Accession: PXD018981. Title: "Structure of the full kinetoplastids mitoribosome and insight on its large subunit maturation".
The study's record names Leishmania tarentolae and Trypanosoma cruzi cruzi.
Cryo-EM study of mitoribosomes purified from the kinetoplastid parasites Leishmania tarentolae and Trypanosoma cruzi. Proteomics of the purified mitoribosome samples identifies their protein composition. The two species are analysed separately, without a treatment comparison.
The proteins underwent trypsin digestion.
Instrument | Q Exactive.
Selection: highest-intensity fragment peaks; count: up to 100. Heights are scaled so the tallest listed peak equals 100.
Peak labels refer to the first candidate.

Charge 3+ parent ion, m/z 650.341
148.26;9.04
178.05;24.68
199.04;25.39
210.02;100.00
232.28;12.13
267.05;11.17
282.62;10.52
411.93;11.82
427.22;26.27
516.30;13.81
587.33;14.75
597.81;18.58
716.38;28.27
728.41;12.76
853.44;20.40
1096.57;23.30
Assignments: 516.30: y4; 587.33: y5 +A; 716.38: y6 +E; 853.44: b8; 427.22: b8^2; 1096.57: b11 +TAA
Peptide: LNRDGTVPTAAHEAPLMR 0.90
Backbone bonds with an ion: 5 of 17
Precursor neutral mass: 1948.001 Da